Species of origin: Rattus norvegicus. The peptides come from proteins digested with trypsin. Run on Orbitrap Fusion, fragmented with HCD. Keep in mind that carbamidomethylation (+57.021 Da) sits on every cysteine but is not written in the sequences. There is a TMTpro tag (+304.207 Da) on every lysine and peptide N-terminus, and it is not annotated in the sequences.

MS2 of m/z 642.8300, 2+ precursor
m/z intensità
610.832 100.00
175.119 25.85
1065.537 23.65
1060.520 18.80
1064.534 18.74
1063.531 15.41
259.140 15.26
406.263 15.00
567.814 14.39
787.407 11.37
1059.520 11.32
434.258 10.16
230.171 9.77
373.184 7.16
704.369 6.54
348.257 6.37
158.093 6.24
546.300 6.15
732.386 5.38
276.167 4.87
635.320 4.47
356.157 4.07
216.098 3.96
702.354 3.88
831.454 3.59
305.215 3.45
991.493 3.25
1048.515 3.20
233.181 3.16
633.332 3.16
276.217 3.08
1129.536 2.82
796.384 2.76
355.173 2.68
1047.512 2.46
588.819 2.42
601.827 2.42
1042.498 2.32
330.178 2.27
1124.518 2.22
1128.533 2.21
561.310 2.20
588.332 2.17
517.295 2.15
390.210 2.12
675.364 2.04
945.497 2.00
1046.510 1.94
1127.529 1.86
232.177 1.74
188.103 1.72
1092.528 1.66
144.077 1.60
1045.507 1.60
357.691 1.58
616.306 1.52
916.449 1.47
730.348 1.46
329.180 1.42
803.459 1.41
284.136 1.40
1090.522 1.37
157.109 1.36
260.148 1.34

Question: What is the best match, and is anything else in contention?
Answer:
1. EM(+15.99)ASGVNTR (99%)

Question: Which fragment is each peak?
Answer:
parent-CH4SO++: 610.83
y1: 175.12
y2-NH3: 259.14
a1: 406.26
y8-CH4SO: 787.41
b1: 434.26
y3-NH3: 373.18
y7: 704.37
y1-NH3: 158.09
y5: 546.30
b5-CH4SO: 732.39
y2: 276.17
int ASG: 216.10
b6-CH4SO: 831.45
tag ion: 305.22
b7-H2O: 991.49
y6: 633.33
b5: 796.38
b3-CH4SO: 588.33
b2-CH4SO: 517.30
y3: 390.21
b4-CH4SO: 675.36
b7-CH4SO: 945.50
b8-H2O: 1092.53
y6-NH3: 616.31
y1-H2O: 157.11

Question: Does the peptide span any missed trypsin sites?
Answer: No missed cleavages.

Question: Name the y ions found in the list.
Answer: y1, y2, y3, y5, y6 and y7.

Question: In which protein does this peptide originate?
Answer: V-type proton ATPase 116 kDa subunit a 1 (Atp6v0a1, P25286), residues 256 to 264.